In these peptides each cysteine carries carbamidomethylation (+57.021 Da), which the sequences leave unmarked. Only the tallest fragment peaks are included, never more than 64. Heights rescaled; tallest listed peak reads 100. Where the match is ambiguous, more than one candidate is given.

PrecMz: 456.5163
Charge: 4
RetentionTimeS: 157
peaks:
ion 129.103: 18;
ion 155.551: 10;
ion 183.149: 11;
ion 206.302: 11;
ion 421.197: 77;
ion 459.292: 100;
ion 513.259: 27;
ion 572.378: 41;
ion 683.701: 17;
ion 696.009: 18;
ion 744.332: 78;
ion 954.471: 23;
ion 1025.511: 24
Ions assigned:
* 459.292 = y4
* 572.378 = y5
* 744.332 = b7
* 421.197 = b8^2+
* 954.471 = b9
* 1025.511 = b10
* 513.259 = b10^2+
* 129.103 = y1-H2O
Rank 1: SGSHFDLPIALLIALQK (90%)
Formula: C85H139N21O23
Calculated mass: 1822.0353 Da
Intensity explained: 85%
Bonds covered: 6 of 16
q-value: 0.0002
Residues the ladder does not order: S1-L7, A14-K17

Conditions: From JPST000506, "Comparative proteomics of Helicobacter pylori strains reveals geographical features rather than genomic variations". Experimental condition: organism: Helicobacter pylori. Peptides were produced with trypsin as the protease.